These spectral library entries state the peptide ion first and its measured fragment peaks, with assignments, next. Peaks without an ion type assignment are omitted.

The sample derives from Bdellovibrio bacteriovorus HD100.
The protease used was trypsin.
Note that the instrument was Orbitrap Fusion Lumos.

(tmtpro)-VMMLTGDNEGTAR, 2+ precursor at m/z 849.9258
305.214 22 whole tag
376.287 27 a1
404.223 36 y4
404.282 54 b1
535.322 28 b2
647.310 100 y6
666.359 21 b3
744.321 10 y7-H2O
779.441 23 b4
819.359 12 y8
920.408 21 y9
1033.490 14 y10
1052.541 16 b7
1164.523 18 y11
1295.569 62 y12
Estimated probability: 0.99

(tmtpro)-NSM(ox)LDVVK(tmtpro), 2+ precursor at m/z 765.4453
305.215 5 whole tag
391.263 3 a1
419.258 7 b1
451.319 27 y1
506.291 4 b2
550.389 7 y2
649.456 14 y3
733.445 100 parent-CH4SO++
817.439 11 b5-CH4SO
881.434 9 b5
916.510 5 b6-CH4SO
980.503 6 b6
1015.569 9 b7-CH4SO
1079.561 4 b7
Estimated probability: 0.99

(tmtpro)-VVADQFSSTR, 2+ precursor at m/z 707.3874
244.092 2 int. DQ
259.140 6 y2-NH3
276.134 1 int. QF
276.166 3 y2
286.138 2 int. VAD
305.214 8 whole tag
315.129 2 int. ADQ
346.172 5 y3-NH3
363.197 4 y3
376.287 15 a1
404.282 36 b1
414.199 2 int. VADQ
433.202 4 y4-NH3
450.230 5 y4
503.350 16 b2
574.387 9 b3
580.271 2 y5-NH3
597.298 5 y5
689.414 38 b4
698.380 11 parent-H2O++
725.356 100 y6
789.474 2 a5
817.472 21 b5
823.360 2 y7-NH3
840.385 7 y7
911.420 15 y8
936.547 1 a6
964.540 6 b6
992.476 2 y9-H2O
1010.488 34 y9
1033.567 2 b7-H2O
1051.572 4 b7
1120.599 2 b8-H2O
1138.602 1 b8
Estimated probability: 0.99